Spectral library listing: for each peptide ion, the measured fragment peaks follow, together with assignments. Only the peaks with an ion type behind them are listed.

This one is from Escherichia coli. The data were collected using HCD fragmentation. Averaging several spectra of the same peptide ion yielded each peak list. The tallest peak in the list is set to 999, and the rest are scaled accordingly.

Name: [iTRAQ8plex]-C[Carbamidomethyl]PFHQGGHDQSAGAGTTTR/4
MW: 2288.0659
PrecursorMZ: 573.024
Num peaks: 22
101.0716 178 Imm-Q
110.0718 999 Imm-H
133.0435 95 Imm-C(cam)
158.0928 65 y1-NH3
175.1199 250 y1
259.1404 63 y2-NH3
305.2101 162 intact tag
377.2146 57 y3
423.7150 51 b4²⁺
437.2469 57 a1
447.5403 125 b9³⁺
465.2416 399 b1
490.2279 86 b10³⁺
535.2850 211 y5
544.7657 123 b7²⁺
606.3210 90 y6
663.3441 386 y7
670.8100 111 b9²⁺
681.3662 53 a3
709.3619 134 b3
734.3817 180 y8
821.4101 185 y9
Match confidence: almost certain

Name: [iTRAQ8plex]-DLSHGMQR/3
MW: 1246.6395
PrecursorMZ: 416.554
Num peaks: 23
101.0717 76 Imm-Q
104.0537 38 Imm-M
110.0720 999 Imm-H
158.0927 44 y1-NH3
167.0938 24 int(HG-CO)
175.1198 231 y1
195.0884 48 int(HG)
197.1042 23 int(SH-CO)
225.0990 37 int(SH)
286.1516 48 y2-NH3
305.2100 60 intact tag
314.6540 107 y5²⁺
420.2379 428 b1
434.2187 38 y3
474.2146 20 y4-NH3
491.2415 313 y4
505.3296 26 a2
533.3228 66 b2
592.3606 29 a3
602.3455 64 b3-H2O
620.3562 54 b3
628.2999 68 y5
715.3304 41 y6
Match confidence: almost certain

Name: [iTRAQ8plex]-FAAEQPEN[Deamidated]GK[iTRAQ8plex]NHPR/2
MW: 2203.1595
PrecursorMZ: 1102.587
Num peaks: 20
272.1742 265 y2
305.2115 189 intact tag
409.2370 56 y3
424.2836 59 a1
452.2796 488 b1
523.3225 309 b2
594.3546 270 b3
695.4034 62 a4
723.3977 323 b4
851.4650 298 b5
995.5565 80 y6-NH3
1012.5986 999 y6
1077.5620 58 b7
1094.0582 88 parent-NH3²⁺
1127.6318 320 y7
1128.6167 65 y7 iso1
1192.5708 215 b8
1353.6971 263 y9
1464.7217 173 y10-NH3
1752.8815 91 y13
Match confidence: almost certain

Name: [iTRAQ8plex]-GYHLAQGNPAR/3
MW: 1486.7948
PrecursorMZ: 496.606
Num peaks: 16
101.0718 82 Imm-Q
110.0723 999 Imm-H
136.0767 137 Imm-Y
158.0937 45 y1-NH3
175.1202 321 y1
305.2117 110 intact tag
326.1843 69 y3-NH3
331.6819 119 b3²⁺
343.2117 46 y3
362.2326 138 b1
514.2744 48 y5
525.2987 245 b2
642.3282 50 y6
662.3560 37 b3
713.3737 128 y7
826.4537 48 y8
Match confidence: almost certain